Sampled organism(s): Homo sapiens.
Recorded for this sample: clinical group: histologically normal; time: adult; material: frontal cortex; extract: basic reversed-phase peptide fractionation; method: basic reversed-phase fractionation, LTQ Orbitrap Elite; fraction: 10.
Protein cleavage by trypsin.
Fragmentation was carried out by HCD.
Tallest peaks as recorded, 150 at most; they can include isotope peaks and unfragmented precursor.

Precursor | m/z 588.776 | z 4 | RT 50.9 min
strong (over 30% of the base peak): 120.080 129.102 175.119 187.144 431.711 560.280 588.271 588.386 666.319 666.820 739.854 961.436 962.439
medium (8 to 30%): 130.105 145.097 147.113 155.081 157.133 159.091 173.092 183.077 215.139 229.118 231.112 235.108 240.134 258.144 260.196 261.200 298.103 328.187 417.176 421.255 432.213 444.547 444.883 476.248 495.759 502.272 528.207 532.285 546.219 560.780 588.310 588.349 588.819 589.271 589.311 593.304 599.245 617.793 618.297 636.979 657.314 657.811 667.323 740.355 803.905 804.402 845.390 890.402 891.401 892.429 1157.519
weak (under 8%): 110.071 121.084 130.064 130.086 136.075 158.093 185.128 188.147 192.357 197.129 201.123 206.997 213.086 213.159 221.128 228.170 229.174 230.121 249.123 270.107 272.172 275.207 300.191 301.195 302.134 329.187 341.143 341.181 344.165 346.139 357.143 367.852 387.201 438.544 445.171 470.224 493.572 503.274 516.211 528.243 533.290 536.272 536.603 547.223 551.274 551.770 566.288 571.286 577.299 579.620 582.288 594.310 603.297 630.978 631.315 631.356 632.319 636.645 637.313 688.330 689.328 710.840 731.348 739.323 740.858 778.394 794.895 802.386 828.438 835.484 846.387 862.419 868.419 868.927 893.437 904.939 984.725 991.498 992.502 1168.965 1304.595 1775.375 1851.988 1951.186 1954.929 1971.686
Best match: (-17.03)-QADFTAEKFPDEKPGDRFDR (almost certain)
Modified residues: cyclisation to pyroglutamate on the N-terminus
Formula: C104H150N28O35
Bonds covered: 13 of 19
Species: Homo sapiens
Neutral mass: 2351.075 Da
Fragment annotation:
m/z 120.080: immonium F
m/z 121.084: immonium F isotope
m/z 145.097: int. TA-CO
m/z 155.081: a2
m/z 158.093: y1-NH3
m/z 173.092: int. TA
m/z 175.119: y1
m/z 183.077: b2
m/z 213.086: int. PD
m/z 221.128: int. FT-CO
m/z 231.112: int. FT-H2O
m/z 240.134: int. EK-H2O
m/z 249.123: int. FT
m/z 258.144: int. EK
m/z 270.107: a3
m/z 298.103: b3
m/z 302.134: int. TAE
m/z 417.176: a4
m/z 431.711: y7++
m/z 432.213: y7++ isotope
m/z 444.547: y11+++
m/z 444.883: y11+++ isotope
m/z 445.171: b4
m/z 470.224: int. PDEK
m/z 476.248: int. AEKF
m/z 493.572: y12+++
m/z 495.759: y8++
m/z 528.207: b5-H2O
m/z 536.272: y13+++
m/z 536.603: y13+++ isotope
m/z 546.219: b5
m/z 547.223: b5 isotope
m/z 551.274: y9-H2O++
m/z 551.770: y9-NH3++
m/z 560.280: y9++
m/z 560.780: y9++ isotope
m/z 599.245: b6-H2O
m/z 617.793: y10++
m/z 618.297: y10++ isotope
m/z 636.645: y16+++
m/z 657.314: y11-H2O++
m/z 657.811: y11-NH3++
m/z 666.319: y11++
m/z 666.820: y11++ isotope
m/z 667.323: y11++ 2nd isotope
m/z 739.854: y12++
m/z 740.355: y12++ isotope
m/z 740.858: y12++ 2nd isotope
m/z 794.895: y13-H2O++
m/z 803.905: y13++
m/z 804.402: y13++ isotope
m/z 845.390: y7-NH3
m/z 846.387: y7-NH3 isotope
m/z 862.419: y7
m/z 868.419: y14++
m/z 868.927: y14++ isotope